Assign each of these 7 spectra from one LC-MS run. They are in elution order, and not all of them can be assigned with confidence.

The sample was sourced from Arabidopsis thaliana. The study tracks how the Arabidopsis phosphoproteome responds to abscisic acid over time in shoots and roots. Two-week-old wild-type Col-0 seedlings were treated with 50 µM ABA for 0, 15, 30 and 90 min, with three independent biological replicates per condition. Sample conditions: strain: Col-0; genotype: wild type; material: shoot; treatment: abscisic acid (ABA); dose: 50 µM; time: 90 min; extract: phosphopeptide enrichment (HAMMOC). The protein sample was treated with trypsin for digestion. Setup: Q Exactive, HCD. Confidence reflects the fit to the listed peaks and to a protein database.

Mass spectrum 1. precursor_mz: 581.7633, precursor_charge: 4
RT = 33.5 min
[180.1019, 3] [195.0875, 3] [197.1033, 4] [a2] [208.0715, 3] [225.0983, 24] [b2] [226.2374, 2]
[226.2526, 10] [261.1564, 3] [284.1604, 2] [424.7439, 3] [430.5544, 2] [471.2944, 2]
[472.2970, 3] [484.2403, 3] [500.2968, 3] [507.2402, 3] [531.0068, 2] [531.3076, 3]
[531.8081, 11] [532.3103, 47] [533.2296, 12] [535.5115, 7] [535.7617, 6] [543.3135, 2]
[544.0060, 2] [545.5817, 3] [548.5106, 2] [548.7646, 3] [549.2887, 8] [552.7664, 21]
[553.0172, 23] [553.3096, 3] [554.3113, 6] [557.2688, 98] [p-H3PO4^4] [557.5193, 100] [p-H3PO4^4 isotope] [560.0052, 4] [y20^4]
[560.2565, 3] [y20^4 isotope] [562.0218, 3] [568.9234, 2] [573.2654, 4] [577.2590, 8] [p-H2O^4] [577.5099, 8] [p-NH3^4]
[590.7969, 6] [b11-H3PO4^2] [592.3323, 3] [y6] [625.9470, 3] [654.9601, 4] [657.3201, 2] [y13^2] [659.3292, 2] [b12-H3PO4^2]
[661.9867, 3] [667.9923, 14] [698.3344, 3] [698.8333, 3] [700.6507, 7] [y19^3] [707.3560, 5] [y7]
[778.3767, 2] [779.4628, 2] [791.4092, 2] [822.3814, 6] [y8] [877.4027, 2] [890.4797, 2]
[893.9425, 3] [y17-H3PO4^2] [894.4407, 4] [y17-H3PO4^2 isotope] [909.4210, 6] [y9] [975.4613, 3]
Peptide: SHSQTFS(ph)RPLGHSDDTSASVK
Confidence in the match: toss-up, 40%
Other contenders: SHSQT(ph)FSRPLGHSDDTSASVK (long shot, 30%); SHS(ph)QTFSRPLGHSDDTSASVK (long shot, 20%)
Positional isomers that this scan does not fully resolve.

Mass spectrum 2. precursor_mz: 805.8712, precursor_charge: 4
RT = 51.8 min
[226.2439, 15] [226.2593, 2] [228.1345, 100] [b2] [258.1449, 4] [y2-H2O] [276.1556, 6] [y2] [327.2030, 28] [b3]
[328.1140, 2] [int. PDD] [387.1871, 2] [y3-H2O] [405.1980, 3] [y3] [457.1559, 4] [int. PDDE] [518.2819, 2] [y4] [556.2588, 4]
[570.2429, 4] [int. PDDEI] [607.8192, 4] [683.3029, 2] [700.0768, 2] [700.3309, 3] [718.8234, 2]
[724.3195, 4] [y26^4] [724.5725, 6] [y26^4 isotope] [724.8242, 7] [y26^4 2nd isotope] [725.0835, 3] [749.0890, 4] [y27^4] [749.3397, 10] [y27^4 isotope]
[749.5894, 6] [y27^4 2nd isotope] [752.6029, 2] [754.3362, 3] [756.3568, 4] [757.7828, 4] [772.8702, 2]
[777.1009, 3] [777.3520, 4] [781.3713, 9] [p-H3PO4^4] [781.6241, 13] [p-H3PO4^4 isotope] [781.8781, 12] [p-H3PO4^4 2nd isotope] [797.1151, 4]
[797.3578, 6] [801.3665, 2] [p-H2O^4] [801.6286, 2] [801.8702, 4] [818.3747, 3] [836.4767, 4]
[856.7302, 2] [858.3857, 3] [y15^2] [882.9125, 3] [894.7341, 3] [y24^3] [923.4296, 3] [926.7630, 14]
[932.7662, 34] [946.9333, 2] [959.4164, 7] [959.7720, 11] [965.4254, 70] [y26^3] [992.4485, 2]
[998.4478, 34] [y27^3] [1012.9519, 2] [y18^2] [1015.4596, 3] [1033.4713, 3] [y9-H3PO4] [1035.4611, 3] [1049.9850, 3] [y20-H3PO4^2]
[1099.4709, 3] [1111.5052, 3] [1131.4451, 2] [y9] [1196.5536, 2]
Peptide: VQVPDDEIKGDGHDSVAAQKEETS(ph)SIEEK
Confidence in the match: toss-up, 45%
Other contenders: VQVPDDEIKGDGHDSVAAQKEET(ph)SSIEEK (long shot, 20%); VQVPDDEIKGDGHDSVAAQKEETSS(ph)IEEK (long shot, 20%)
Positional isomers that this scan does not fully resolve.

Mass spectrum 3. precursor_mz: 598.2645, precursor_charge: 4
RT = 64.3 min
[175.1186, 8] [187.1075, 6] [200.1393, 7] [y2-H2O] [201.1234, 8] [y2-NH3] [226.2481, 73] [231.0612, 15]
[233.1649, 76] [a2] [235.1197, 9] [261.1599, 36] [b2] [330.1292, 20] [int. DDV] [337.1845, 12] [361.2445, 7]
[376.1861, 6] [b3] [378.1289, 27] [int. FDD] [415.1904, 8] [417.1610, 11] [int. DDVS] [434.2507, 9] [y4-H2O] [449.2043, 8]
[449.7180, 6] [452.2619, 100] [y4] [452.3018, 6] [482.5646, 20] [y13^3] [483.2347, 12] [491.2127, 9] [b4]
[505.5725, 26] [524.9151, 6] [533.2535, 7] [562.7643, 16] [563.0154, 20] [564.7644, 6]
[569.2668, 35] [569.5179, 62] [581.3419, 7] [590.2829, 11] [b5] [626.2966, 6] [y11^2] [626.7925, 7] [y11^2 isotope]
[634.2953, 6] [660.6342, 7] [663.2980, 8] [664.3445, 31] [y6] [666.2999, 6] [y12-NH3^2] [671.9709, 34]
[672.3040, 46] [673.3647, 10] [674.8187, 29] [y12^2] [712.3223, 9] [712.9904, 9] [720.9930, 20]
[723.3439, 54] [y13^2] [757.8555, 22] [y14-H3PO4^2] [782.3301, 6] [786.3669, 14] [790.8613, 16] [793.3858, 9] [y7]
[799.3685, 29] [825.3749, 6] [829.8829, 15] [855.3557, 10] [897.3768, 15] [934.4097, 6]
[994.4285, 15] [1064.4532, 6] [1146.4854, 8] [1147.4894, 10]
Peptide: LFDDVSTS(ph)PPASYHEPDPHAK
Confidence in the match: very likely, 95%

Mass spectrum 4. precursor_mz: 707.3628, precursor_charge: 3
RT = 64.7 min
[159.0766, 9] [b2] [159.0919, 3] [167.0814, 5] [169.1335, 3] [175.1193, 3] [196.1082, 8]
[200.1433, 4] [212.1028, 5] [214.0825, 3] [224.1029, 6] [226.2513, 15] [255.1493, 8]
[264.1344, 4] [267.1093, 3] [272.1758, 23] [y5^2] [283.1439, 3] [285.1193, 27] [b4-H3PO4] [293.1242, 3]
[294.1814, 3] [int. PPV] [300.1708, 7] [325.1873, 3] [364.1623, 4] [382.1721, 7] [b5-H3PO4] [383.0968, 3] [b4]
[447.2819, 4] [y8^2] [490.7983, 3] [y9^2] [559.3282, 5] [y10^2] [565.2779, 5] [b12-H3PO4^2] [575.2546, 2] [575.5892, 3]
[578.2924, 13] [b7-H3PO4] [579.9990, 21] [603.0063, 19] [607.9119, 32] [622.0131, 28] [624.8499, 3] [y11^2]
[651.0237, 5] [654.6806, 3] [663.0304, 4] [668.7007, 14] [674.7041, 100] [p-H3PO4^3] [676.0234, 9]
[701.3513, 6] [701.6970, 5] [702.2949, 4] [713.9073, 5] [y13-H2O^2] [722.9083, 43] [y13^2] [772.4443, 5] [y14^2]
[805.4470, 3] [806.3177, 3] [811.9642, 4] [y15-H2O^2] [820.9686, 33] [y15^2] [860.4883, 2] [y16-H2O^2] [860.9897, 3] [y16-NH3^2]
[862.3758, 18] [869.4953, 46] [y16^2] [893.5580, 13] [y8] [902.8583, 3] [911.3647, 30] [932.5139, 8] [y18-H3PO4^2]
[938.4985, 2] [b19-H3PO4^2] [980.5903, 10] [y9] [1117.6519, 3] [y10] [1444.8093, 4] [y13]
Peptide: ASGS(ph)PPVPVMHSPPRPVTVK
Confidence in the match: near certain, 99%

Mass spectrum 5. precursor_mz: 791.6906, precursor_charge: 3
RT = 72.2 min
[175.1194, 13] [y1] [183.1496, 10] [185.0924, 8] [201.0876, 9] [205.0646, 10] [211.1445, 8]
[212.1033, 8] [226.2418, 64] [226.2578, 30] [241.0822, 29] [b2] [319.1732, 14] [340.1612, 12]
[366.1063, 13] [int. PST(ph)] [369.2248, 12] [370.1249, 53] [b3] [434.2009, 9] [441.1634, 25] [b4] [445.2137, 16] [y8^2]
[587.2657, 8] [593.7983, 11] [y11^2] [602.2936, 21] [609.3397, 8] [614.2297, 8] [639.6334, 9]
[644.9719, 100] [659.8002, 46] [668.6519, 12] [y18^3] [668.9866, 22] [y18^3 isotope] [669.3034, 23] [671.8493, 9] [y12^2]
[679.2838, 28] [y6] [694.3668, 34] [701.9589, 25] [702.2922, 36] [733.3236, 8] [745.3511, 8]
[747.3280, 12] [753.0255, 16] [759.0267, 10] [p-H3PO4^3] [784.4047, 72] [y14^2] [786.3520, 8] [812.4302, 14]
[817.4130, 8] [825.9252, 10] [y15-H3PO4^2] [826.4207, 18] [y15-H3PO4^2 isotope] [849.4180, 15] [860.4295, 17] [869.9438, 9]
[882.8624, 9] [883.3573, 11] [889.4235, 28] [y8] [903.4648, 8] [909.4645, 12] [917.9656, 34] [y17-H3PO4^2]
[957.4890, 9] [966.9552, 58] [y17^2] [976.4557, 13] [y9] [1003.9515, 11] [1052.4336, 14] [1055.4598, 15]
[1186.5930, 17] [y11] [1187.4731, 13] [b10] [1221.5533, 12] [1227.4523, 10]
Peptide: (pyro)-QEEAPST(ph)PQRPLSPLGEAC(cam)SR
Confidence in the match: near certain, 98%

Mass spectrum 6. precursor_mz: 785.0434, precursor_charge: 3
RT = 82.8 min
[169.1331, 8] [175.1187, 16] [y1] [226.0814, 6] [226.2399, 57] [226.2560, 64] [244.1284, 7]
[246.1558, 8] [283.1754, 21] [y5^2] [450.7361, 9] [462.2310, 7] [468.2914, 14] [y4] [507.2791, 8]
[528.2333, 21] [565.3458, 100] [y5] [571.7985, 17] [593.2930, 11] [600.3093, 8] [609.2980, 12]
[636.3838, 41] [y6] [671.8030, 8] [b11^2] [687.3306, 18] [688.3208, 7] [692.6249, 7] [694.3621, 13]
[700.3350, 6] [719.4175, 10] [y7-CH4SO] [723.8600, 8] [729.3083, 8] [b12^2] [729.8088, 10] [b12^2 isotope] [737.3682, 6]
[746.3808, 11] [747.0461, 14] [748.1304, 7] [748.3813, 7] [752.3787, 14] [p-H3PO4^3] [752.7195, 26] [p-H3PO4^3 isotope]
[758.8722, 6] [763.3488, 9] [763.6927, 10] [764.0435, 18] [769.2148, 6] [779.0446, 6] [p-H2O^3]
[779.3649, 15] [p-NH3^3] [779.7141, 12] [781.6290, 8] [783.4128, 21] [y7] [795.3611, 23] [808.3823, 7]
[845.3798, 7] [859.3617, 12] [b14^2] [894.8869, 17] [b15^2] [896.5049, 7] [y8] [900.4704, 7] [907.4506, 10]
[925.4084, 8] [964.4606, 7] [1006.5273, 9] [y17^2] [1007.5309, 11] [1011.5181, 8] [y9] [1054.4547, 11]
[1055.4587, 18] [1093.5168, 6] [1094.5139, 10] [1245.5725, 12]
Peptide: SSS(ph)PEKEKFEIDLM(ox)APPPVR
Confidence in the match: toss-up, 50%
Other contenders: S(ph)SSPEKEKFEIDLM(ox)APPPVR (long shot, 25%); SS(ph)SPEKEKFEIDLM(ox)APPPVR (long shot, 15%)
Positional isomers that this scan does not fully resolve.

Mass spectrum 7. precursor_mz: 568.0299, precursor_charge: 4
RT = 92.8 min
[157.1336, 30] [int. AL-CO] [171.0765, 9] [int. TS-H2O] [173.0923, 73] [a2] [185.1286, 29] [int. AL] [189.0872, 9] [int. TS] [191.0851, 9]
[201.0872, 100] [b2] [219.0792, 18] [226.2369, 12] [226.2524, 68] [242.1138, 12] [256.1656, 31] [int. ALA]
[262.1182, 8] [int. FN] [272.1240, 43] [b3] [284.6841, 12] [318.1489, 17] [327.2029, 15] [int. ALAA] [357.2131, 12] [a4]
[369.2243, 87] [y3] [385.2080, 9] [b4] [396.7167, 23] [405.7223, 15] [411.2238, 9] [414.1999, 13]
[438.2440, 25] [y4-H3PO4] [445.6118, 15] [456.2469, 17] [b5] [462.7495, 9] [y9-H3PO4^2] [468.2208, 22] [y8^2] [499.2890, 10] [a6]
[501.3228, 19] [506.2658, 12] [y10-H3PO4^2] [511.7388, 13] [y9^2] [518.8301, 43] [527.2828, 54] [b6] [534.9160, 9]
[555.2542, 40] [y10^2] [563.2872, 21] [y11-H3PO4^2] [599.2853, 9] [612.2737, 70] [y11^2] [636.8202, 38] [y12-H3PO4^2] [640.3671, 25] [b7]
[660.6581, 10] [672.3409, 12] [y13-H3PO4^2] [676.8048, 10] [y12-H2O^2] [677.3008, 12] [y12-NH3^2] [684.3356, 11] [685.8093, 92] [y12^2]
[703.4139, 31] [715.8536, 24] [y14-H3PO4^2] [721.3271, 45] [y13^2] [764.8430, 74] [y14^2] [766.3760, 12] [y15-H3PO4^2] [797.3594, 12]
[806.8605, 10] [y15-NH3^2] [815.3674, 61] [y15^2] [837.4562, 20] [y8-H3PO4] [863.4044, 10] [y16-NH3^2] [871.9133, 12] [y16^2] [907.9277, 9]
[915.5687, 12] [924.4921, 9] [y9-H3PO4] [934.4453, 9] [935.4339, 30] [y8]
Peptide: AEALAALTSAFNSSPSSKS(ph)PPR
Confidence in the match: very likely, 95%